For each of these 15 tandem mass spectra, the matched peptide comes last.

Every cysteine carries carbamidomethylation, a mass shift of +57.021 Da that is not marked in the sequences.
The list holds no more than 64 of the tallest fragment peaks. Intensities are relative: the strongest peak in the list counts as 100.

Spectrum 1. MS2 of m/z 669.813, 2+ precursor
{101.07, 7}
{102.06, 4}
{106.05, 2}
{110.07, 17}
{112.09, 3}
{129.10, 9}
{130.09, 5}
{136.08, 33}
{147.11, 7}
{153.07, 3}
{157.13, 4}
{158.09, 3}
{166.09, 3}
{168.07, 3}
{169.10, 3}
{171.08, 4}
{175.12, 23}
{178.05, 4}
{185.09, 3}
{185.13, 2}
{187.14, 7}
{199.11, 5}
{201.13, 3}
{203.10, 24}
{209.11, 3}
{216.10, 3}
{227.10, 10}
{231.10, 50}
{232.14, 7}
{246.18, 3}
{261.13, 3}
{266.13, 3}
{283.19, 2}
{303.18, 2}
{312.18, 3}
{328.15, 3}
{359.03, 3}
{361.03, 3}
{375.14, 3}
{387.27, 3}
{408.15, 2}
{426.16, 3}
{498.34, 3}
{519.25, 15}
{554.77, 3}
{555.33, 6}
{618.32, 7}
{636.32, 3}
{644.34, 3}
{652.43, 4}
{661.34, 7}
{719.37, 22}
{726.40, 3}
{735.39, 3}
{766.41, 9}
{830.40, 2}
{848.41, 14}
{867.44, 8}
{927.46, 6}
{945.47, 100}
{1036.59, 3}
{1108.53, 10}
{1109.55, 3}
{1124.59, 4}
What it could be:
1. TEYPETVSAEGR (confidence 0.99)
Cleavages seen: 8 of 11
Fragment annotation: 175.12: y1 | 232.14: y2 | 519.25: y5 | 618.32: y6 | 719.37: y7 | 848.41: y8 | 945.47: y9 | 1108.53: y10 | 554.77: y10^2 | 231.10: b2 | 158.09: y1-NH3 | 927.46: y9-H2O | 203.10: a2 | 199.11: int PE-CO | 201.13: int TV | 227.10: int PE | 261.13: int YP | 328.15: int PET | 102.06: E immonium | 112.09: R-NH3 immonium | 136.08: Y immonium

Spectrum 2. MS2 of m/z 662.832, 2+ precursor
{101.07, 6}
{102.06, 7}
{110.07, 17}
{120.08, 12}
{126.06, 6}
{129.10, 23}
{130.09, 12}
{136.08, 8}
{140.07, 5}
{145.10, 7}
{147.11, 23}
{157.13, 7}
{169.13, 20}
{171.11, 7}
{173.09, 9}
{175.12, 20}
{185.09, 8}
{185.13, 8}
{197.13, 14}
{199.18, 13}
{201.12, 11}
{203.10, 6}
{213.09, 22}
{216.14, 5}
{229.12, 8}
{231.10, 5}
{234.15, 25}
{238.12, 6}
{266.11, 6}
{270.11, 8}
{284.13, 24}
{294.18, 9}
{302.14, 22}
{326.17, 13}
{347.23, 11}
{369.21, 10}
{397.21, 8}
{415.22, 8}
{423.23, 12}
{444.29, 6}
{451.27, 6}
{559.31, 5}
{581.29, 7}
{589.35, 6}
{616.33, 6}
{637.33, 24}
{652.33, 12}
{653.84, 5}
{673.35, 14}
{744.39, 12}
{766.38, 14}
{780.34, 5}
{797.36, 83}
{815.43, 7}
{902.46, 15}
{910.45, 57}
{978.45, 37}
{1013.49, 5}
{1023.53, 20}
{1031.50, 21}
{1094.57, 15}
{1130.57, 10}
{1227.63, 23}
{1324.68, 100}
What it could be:
1. ETALICGELYR (confidence 0.99)
Cleavages seen: 7 of 10
Fragment annotation: 175.12: y1 | 451.27: y3 | 637.33: y5 | 797.36: y6 | 910.45: y7 | 1023.53: y8 | 1094.57: y9 | 231.10: b2 | 302.14: b3 | 415.22: b4 | 780.34: y6-NH3 | 213.09: b2-H2O | 284.13: b3-H2O | 397.21: b4-H2O | 102.06: a1 | 203.10: a2 | 136.08: Y immonium

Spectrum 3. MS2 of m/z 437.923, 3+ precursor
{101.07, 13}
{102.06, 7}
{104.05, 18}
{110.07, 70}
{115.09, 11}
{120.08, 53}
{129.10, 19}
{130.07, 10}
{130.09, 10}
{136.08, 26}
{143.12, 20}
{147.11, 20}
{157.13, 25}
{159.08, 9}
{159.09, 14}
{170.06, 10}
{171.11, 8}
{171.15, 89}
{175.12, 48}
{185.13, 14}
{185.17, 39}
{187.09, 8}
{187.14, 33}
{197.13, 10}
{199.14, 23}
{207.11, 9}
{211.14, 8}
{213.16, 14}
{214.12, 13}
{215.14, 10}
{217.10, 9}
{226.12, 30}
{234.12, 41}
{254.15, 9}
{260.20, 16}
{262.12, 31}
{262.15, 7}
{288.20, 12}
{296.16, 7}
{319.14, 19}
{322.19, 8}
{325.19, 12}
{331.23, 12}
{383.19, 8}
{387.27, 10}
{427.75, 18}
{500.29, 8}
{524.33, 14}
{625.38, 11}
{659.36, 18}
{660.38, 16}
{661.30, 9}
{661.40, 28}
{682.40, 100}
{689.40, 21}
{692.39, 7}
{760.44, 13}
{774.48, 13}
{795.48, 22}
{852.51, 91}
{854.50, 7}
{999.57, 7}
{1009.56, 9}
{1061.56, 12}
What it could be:
1. VVNFGIGTHVLR (confidence 0.99)
Cleavages seen: 10 of 11
Fragment annotation: 175.12: y1 | 288.20: y2 | 387.27: y3 | 524.33: y4 | 625.38: y5 | 682.40: y6 | 795.48: y7 | 852.51: y8 | 999.57: y9 | 500.29: y9^2 | 199.14: b2 | 296.16: b3-NH3 | 171.15: a2 | 143.12: int GI-CO | 159.08: int GT | 171.11: int GI | 185.17: int VL-CO | 213.16: int VL | 214.12: int VN | 234.12: int NF-CO | 262.12: int NF | 319.14: int NFG | 110.07: H immonium | 120.08: F immonium

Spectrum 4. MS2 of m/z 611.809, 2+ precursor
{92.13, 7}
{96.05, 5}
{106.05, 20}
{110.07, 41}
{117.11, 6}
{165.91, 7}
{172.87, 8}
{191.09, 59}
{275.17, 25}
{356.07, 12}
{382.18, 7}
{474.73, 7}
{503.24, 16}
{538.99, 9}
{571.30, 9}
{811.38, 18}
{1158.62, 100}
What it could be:
1. RPM[Oxidation]GGAPGAHGAK (confidence 0.85)
Cleavages seen: 3 of 12
Fragment annotation: 275.17: y3 | 811.38: b9 | 474.73: b10^2 | 503.24: b11^2 | 110.07: H immonium

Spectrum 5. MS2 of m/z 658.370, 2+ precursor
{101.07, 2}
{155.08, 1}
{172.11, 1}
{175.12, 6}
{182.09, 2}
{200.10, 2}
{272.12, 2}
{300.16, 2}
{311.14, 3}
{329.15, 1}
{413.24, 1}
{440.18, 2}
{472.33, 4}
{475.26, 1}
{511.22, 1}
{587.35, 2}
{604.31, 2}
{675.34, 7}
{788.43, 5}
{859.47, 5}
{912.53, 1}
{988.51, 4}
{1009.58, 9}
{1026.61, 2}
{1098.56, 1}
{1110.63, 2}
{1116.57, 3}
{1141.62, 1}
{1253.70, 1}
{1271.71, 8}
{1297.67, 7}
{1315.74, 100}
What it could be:
1. STTPSVRPLTTR (confidence 0.90)
Cleavages seen: 3 of 11
Fragment annotation: 175.12: y1 | 587.35: y5 | 1026.61: y9 | 1141.62: b11 | 912.53: y8-NH3 | 1009.58: y9-NH3 | 1110.63: y10-NH3 | 272.12: b3-H2O | 1315.74: parent

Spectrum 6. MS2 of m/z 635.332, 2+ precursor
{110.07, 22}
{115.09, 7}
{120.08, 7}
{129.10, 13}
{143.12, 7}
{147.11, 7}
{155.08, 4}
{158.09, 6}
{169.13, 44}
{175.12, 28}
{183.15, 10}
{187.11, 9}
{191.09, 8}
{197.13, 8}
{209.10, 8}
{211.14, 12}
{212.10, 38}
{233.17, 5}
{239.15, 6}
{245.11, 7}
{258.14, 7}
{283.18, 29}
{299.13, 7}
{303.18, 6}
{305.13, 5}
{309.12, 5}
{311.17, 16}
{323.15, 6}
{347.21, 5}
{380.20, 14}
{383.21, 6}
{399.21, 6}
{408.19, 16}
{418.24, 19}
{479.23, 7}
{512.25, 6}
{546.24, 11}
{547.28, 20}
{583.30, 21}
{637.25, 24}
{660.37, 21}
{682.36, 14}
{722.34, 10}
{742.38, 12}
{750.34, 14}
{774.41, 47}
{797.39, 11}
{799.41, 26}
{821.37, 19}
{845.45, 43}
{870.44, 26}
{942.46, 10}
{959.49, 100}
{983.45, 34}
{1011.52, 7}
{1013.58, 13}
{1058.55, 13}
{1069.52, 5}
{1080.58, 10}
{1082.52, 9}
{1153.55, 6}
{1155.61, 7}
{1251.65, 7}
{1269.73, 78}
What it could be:
1. GGPVNANLEAATR (confidence 0.99)
Cleavages seen: 10 of 12
Fragment annotation: 175.12: y1 | 347.21: y3 | 418.24: y4 | 547.28: y5 | 660.37: y6 | 774.41: y7 | 845.45: y8 | 959.49: y9 | 1058.55: y10 | 1155.61: y11 | 212.10: b3 | 311.17: b4 | 158.09: y1-NH3 | 942.46: y9-NH3 | 408.19: b5-NH3 | 479.23: b6-NH3 | 283.18: a4

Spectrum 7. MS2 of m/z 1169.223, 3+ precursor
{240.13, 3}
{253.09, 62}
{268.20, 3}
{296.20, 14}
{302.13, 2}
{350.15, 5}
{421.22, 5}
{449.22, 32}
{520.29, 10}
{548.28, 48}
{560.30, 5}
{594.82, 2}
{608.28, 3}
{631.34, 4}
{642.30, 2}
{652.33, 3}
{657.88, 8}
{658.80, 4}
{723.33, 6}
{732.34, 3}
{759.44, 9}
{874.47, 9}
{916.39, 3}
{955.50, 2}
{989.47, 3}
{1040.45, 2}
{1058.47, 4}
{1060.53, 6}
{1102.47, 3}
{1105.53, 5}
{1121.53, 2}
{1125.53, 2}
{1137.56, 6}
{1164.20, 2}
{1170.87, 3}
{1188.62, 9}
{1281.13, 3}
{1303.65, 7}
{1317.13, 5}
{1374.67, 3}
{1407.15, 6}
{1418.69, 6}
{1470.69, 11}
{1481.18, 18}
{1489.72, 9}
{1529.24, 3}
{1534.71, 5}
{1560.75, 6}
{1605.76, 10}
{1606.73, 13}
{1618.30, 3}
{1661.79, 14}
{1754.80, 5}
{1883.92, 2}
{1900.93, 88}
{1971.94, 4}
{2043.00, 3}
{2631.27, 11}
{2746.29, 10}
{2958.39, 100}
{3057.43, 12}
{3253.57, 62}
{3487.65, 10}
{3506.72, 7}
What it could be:
1. DHPVVPDDASSLTEAAPAATAADDKADDKAANLDK (confidence 0.99)
Cleavages seen: 21 of 34
Fragment annotation: 560.30: y5 | 631.34: y6 | 759.44: y7 | 874.47: y8 | 989.47: y9 | 1060.53: y10 | 1188.62: y11 | 594.82: y11^2 | 1303.65: y12 | 652.33: y12^2 | 1418.69: y13 | 1489.72: y14 | 1560.75: y15 | 1661.79: y16 | 1900.93: y19 | 1971.94: y20 | 2043.00: y21 | 2631.27: y27 | 2746.29: y28 | 2958.39: y30 | 3057.43: y31 | 1529.24: y31^2 | 3253.57: y33 | 253.09: b2 | 350.15: b3 | 449.22: b4 | 548.28: b5 | 732.34: b14^2 | 1534.71: b15 | 1605.76: b16 | 1883.92: y19-NH3 | 1470.69: y30-H2O^2 | 1618.30: y33-H2O^2 | 1102.47: b11-H2O | 608.28: b12-H2O^2 | 658.80: b13-H2O^2 | 723.33: b14-H2O^2 | 421.22: a4 | 520.29: a5 | 240.13: int AAP | 296.20: int PVV | 302.13: int TEA

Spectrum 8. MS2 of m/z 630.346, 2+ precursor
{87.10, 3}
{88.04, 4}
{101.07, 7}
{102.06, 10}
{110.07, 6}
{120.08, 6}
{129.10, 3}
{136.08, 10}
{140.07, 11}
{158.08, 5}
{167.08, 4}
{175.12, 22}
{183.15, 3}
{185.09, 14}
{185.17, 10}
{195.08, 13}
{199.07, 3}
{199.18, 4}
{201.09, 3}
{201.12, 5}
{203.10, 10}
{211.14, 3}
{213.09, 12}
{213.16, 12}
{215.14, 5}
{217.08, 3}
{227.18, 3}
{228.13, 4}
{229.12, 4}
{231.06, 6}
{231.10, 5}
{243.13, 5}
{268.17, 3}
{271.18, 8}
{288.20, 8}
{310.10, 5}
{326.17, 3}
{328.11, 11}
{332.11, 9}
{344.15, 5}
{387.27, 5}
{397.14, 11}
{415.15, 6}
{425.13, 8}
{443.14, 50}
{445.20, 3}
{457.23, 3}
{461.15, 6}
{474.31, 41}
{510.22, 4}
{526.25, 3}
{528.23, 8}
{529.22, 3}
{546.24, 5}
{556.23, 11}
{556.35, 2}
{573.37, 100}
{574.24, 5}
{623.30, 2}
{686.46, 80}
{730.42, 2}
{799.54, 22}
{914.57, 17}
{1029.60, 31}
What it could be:
1. ETDDLIVSVLR (confidence 0.99)
Cleavages seen: 9 of 10
Fragment annotation: 175.12: y1 | 288.20: y2 | 387.27: y3 | 474.31: y4 | 573.37: y5 | 686.46: y6 | 799.54: y7 | 914.57: y8 | 1029.60: y9 | 231.10: b2 | 461.15: b4 | 574.24: b5 | 271.18: y2-NH3 | 213.09: b2-H2O | 328.11: b3-H2O | 443.14: b4-H2O | 556.23: b5-H2O | 102.06: a1 | 203.10: a2 | 185.17: int IV-CO | 199.07: int TD-H2O | 199.18: int LI-CO | 201.12: int DL-CO | 213.16: int IV | 217.08: int TD | 227.18: int LI | 229.12: int DL | 231.06: int DD | 332.11: int TDD | 344.15: int DDL | 445.20: int TDDL | 457.23: int DDLI | 88.04: D immonium

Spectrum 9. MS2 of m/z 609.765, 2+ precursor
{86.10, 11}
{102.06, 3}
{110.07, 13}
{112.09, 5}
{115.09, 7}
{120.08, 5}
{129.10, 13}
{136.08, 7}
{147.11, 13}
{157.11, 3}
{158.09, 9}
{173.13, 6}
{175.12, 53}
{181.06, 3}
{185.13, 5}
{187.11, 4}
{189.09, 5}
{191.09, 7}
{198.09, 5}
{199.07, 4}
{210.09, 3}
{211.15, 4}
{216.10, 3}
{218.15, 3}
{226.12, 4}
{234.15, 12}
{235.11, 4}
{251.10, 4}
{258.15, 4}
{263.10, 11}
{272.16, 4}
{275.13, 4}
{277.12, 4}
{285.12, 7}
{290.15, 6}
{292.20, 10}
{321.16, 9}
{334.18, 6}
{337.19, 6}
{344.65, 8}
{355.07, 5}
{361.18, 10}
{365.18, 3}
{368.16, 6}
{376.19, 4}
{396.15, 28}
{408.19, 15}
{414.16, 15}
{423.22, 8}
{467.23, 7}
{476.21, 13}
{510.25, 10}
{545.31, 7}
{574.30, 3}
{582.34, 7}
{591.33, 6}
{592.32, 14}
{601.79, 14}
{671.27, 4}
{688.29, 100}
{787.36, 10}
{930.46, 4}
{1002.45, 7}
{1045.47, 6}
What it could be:
1. ESGGTVPDDADR (confidence 0.99)
Cleavages seen: 7 of 11
Fragment annotation: 175.12: y1 | 290.15: y2 | 361.18: y3 | 476.21: y4 | 688.29: y6 | 344.65: y6^2 | 787.36: y7 | 1002.45: y10 | 157.11: y1-H2O | 158.09: y1-NH3 | 671.27: y6-NH3 | 199.07: b2-H2O | 414.16: b5-H2O | 102.06: a1 | 189.09: a2 | 198.09: int GGT-H2O | 216.10: int GGT | 258.15: int GTV | 112.09: R-NH3 immonium

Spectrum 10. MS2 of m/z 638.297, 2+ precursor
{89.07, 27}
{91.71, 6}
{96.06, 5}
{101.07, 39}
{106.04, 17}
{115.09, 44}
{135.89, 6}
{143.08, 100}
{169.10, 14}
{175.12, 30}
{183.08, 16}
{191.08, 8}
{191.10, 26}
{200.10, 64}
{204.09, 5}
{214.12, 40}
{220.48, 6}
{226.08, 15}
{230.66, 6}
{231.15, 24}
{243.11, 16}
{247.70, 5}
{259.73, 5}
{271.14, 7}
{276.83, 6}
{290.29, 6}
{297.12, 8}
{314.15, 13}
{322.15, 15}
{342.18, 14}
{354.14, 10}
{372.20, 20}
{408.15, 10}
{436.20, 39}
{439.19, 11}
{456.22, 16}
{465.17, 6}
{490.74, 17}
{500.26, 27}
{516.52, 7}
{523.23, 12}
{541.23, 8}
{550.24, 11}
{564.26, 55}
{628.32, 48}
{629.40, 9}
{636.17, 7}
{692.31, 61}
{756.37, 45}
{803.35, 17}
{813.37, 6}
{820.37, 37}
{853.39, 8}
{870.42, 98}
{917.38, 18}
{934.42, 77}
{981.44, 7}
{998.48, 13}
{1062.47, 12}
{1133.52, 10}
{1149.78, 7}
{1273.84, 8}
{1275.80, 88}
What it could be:
1. AAAQNQQQNM[Oxidation]R (confidence 0.99)
Cleavages seen: 9 of 10
Fragment annotation: 175.12: y1 | 322.15: y2 | 436.20: y3 | 564.26: y4 | 692.31: y5 | 820.37: y6 | 934.42: y7 | 1062.47: y8 | 1133.52: y9 | 143.08: b2 | 214.12: b3 | 342.18: b4 | 456.22: b5 | 372.20: y3-CH4SO | 500.26: y4-CH4SO | 628.32: y5-CH4SO | 756.37: y6-CH4SO | 803.35: y6-NH3 | 870.42: y7-CH4SO | 917.38: y7-NH3 | 998.48: y8-CH4SO | 523.23: y8-NH3^2 | 439.19: b5-NH3 | 115.09: a2 | 200.10: int AQ | 243.11: int QN | 271.14: int AAQ | 314.15: int AQN | 101.07: Q immonium

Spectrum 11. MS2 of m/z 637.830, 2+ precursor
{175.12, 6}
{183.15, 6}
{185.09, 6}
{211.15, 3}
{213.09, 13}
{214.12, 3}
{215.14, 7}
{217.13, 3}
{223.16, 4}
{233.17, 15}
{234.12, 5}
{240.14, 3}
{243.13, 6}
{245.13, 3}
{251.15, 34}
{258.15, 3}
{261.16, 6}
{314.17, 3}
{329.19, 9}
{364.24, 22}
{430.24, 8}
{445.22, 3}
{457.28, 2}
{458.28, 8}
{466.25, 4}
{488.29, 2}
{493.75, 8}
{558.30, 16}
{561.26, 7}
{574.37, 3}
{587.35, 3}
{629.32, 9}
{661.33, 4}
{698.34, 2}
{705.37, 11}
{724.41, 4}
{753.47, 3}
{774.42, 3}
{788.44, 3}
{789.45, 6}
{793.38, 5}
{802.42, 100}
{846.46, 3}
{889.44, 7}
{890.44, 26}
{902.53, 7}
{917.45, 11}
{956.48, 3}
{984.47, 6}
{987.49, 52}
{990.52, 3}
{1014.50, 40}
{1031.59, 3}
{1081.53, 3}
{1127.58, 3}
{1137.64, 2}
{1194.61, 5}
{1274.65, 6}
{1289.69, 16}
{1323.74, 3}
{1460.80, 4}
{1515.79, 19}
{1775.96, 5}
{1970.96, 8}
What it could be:
1. FLPDPFGAPGTR (confidence 0.99)
Cleavages seen: 8 of 11
Fragment annotation: 175.12: y1 | 430.24: y4 | 558.30: y6 | 705.37: y7 | 802.42: y8 | 917.45: y9 | 1014.50: y10 | 1127.58: y11 | 261.16: b2 | 233.17: a2 | 629.32: parent-NH3^2

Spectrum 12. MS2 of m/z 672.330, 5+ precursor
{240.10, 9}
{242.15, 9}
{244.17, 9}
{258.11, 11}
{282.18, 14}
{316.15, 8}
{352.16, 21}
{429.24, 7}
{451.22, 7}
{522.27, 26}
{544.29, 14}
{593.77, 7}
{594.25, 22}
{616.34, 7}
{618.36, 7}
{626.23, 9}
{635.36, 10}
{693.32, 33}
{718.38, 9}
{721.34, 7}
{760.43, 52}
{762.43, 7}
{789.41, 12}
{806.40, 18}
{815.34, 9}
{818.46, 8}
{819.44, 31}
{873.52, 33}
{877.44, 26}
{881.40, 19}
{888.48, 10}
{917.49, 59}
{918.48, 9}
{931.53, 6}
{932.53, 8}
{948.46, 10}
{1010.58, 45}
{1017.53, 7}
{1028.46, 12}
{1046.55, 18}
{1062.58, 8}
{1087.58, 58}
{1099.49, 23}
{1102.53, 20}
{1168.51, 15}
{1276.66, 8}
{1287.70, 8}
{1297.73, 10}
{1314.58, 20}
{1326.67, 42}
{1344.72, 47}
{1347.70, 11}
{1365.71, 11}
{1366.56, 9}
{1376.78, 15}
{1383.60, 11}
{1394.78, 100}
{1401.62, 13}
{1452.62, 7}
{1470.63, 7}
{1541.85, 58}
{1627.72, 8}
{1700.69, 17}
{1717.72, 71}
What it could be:
1. DVHPNDHVNASQSSNDVFPSSIHIAATAAVTR (confidence 0.90)
Cleavages seen: 15 of 31
Fragment annotation: 618.36: y6 | 760.43: y8 | 873.52: y9 | 1010.58: y10 | 1297.73: y13 | 1394.78: y14 | 1541.85: y15 | 352.16: b3 | 815.34: b7 | 1028.46: b9 | 1099.49: b10 | 593.77: b11^2 | 1314.58: b12 | 1401.62: b13 | 1717.72: b16 | 1376.78: y14-H2O | 762.43: y15-H2O^2 | 1168.51: b11-H2O | 1383.60: b13-H2O | 1470.63: b14-H2O | 1700.69: b16-NH3 | 242.15: int AAV | 522.27: int PSSIH | 635.36: int PSSIHI

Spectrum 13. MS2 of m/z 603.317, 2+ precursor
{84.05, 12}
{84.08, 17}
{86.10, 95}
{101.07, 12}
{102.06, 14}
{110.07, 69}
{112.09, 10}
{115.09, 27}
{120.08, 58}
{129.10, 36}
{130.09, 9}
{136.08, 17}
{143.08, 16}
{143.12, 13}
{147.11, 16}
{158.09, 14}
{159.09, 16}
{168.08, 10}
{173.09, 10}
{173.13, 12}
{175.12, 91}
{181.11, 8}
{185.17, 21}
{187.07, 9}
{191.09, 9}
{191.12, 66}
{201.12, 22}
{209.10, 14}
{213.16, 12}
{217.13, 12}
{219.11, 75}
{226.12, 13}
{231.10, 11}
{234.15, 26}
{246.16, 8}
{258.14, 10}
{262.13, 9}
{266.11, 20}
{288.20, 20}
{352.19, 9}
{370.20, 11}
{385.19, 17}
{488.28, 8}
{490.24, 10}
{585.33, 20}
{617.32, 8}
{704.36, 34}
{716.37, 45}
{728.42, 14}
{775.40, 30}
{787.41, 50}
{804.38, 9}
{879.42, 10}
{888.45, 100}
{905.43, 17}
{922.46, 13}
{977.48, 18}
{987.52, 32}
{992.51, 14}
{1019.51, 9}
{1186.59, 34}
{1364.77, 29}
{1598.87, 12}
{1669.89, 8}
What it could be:
1. AFVTALNAQDR (confidence 0.99)
Cleavages seen: 5 of 10
Fragment annotation: 175.12: y1 | 716.37: y6 | 787.41: y7 | 888.45: y8 | 987.52: y9 | 219.11: b2 | 158.09: y1-NH3 | 191.12: a2 | 173.09: int TA | 173.13: int VT-CO | 201.12: int VT | 84.05: Q-NH3 immonium | 86.10: L/I immonium | 101.07: Q immonium | 112.09: R-NH3 immonium | 120.08: F immonium

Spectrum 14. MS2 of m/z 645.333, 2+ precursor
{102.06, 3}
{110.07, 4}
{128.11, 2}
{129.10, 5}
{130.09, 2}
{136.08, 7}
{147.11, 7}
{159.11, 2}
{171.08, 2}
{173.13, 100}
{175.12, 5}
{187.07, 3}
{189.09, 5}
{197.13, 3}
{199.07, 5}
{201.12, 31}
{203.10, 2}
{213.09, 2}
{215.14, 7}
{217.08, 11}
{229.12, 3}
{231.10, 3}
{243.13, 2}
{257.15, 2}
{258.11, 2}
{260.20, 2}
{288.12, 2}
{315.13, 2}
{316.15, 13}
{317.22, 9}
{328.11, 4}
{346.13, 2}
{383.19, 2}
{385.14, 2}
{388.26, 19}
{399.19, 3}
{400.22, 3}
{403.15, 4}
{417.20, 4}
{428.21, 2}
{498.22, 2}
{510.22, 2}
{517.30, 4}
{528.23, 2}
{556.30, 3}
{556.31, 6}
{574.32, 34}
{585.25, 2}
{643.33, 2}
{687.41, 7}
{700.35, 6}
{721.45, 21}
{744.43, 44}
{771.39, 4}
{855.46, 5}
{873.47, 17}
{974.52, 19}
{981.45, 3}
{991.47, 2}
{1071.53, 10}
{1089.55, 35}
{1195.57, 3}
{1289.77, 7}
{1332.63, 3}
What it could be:
1. SLDTEGIGEAGLK (confidence 0.99)
Cleavages seen: 11 of 12
Fragment annotation: 147.11: y1 | 260.20: y2 | 317.22: y3 | 388.26: y4 | 517.30: y5 | 574.32: y6 | 687.41: y7 | 744.43: y8 | 873.47: y9 | 974.52: y10 | 1089.55: y11 | 201.12: b2 | 316.15: b3 | 417.20: b4 | 129.10: y1-H2O | 130.09: y1-NH3 | 556.31: y6-H2O | 855.46: y9-H2O | 1071.53: y11-H2O | 399.19: b4-H2O | 528.23: b5-H2O | 585.25: b6-H2O | 173.13: a2 | 187.07: int EG | 189.09: int DT-CO | 199.07: int DT-H2O | 203.10: int TE-CO | 213.09: int TE-H2O | 217.08: int DT | 229.12: int LD | 231.10: int TE | 258.11: int GEA | 288.12: int TEG | 315.13: int GEAG | 328.11: int DTE-H2O | 346.13: int DTE | 403.15: int DTEG | 102.06: E immonium

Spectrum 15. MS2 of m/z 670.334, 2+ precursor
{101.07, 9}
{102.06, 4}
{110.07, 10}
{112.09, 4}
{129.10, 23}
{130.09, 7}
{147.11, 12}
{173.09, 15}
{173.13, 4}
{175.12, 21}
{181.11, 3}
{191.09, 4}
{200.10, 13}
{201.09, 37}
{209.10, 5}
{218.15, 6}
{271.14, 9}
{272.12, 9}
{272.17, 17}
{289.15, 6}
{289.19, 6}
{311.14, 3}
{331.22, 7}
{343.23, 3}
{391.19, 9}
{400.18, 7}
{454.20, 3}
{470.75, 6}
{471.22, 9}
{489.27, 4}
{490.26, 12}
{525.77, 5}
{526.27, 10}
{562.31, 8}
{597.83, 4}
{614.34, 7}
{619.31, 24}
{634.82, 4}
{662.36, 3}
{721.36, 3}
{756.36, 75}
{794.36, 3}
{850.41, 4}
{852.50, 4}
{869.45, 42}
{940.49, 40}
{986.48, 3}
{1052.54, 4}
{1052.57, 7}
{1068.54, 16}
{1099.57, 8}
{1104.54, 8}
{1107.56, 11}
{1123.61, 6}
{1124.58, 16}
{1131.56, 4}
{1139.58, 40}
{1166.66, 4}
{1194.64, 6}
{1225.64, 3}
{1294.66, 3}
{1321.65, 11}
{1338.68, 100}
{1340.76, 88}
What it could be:
1. AEAQALHEVSER (confidence 0.99)
Cleavages seen: 10 of 11
Fragment annotation: 175.12: y1 | 391.19: y3 | 490.26: y4 | 619.31: y5 | 756.36: y6 | 869.45: y7 | 940.49: y8 | 470.75: y8^2 | 1068.54: y9 | 1139.58: y10 | 634.82: y11^2 | 201.09: b2 | 272.12: b3 | 400.18: b4 | 471.22: b5 | 721.36: b7 | 850.41: b8 | 525.77: y9-H2O^2 | 526.27: y9-NH3^2 | 454.20: b5-NH3 | 173.09: a2 | 200.10: int AQ | 271.14: int AQA | 101.07: Q immonium | 102.06: E immonium | 110.07: H immonium | 112.09: R-NH3 immonium

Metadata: In terms of species, the sample is from Streptomyces rimosus subsp. rimosus. Protease: trypsin. Data acquired on Q Exactive HF. Multiply charged fragments may be listed at their singly charged m/z, since the data were charge-deconvoluted.